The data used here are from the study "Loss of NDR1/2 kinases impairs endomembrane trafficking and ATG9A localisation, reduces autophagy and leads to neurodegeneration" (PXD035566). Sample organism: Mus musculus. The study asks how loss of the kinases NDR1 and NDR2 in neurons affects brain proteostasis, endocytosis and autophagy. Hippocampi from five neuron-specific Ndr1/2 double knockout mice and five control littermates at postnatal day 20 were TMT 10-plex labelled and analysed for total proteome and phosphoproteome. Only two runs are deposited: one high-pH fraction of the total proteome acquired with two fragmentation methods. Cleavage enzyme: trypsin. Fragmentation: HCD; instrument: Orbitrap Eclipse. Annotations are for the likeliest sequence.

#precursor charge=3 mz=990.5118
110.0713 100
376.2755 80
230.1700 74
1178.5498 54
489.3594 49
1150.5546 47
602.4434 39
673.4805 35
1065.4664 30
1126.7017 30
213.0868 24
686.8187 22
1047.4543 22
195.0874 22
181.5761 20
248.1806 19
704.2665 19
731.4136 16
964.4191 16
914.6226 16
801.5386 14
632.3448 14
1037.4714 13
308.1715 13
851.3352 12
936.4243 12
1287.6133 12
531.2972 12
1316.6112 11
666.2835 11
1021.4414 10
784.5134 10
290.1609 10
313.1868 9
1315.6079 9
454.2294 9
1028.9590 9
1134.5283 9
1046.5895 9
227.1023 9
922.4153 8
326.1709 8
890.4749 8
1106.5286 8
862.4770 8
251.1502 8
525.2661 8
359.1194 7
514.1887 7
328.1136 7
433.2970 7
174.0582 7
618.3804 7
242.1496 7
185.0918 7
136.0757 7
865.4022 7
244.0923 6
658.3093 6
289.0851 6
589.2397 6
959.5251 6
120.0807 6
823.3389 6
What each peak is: 376.2755 [y1 +K(+229.16)], 489.3594 [y2 +L], 602.4434 [y3 +L], 673.4805 [y4 +A], 801.5386 [y5 +Q], 914.6226 [y6 +L], 1126.7017 [y8 +PD], 174.0582 [b1 +(+42.01)-M], 289.0851 [b2 +D], 589.2397 [b5 +SGR], 704.2665 [b6 +D], 851.3352 [b7 +F], 964.4191 [b8 +L], 1065.4664 [b9 +T], 1178.5498 [b10 +L], 1315.6079 [b11 +H], 658.3093 [b11++], 686.8187 [b12++ +G], 922.4153 [b16++], 784.5134 [y5-NH3], 1047.4543 [b9-H2O], 823.3389 [a7], 936.4243 [a8], 1037.4714 [a9], 1150.5546 [a10], 1287.6133 [a11], 185.0918 [internal-DP-CO], 195.0874 [internal-HG], 213.0868 [internal-DP], 242.1496 [internal-LQ], 244.0923 [internal-QD], 251.1502 [internal-LH], 308.1715 [internal-LHG], 313.1868 [internal-LQA], 326.1709 [internal-PDL], 328.1136 [internal-DDP], 359.1194 [internal-QDD], 454.2294 [internal-PDLQ], 525.2661 [internal-PDLQA], 110.0713 [imm(H)], 120.0807 [imm(F)], 230.1700 [cleaved tag], 1316.6112 [b11 iso1]
Peptide matches: {"(+42.01)-MDSGRDFLTLHGLQDDPDLQALLK(+229.16)": "very high"}
Mods: acetylation on the N-terminus and a TMT 6/10/11-plex tag on K24
Calculated mass: 2968.5167 Da
Cleavages seen: 17 of 23
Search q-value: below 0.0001
Protein match: 1-phosphatidylinositol 4,5-bisphosphate phosphodiesterase delta-1 (Plcd1, Q8R3B1)
Residues: 1-24
Precursor neutral mass: 2968.514 Da